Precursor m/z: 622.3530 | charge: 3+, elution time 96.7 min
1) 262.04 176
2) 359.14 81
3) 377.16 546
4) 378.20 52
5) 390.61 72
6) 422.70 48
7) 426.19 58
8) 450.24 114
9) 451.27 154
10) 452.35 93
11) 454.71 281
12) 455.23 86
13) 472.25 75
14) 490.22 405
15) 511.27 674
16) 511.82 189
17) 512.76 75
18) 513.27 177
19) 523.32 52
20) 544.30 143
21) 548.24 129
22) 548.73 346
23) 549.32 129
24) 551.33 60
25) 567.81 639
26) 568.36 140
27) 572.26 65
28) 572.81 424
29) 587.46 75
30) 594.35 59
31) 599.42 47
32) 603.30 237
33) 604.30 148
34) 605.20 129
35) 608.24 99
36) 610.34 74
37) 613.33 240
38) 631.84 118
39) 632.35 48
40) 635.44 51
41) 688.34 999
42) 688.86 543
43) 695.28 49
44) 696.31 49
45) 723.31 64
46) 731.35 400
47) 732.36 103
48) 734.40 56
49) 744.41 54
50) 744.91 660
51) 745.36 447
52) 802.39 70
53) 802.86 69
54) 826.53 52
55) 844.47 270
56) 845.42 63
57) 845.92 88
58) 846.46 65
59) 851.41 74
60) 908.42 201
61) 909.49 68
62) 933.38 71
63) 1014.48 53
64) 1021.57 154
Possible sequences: {"(+304.21)-PGTYGAGLLQLIDSR": "99%"}
Modifications: a TMTpro tag on the N-terminus | Elemental formula: C77[13C]7H138N20[15N]2O25 | Intensity explained: 56% | Backbone bonds with an ion: 9 of 14 | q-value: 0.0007 | Residues whose order the peaks leave open: P1-A6
Peaks accounted for: 262.04 [y2], 359.14 [y3-H2O], 377.16 [y3], 378.20 [y3 isotope], 422.70 [y7++], 454.71 [b7++], 472.25 [y4-H2O], 490.22 [y4], 511.27 [b8++], 567.81 [b9++], 603.30 [y5], 631.84 [b10++], 688.34 [b11++], 731.35 [y6], 744.91 [b12++], 802.39 [b13++], 844.47 [y7], 845.42 [y7 isotope], 845.92 [b14++], 851.41 [b6], 908.42 [b7], 909.49 [b7 isotope], 1014.48 [y9], 1021.57 [b8]

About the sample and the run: Species: Streptomyces formicae. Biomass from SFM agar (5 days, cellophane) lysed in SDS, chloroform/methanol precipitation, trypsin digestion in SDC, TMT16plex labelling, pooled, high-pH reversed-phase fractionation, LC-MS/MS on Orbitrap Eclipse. Conditions of this sample: material: whole-cell biomass; medium: SFM agar; time: 5 days growth. Protein digestion was performed with trypsin. The spectra come from Orbitrap Eclipse, and fragmentation was by CID. Fragment tolerance: 0.5 m/z.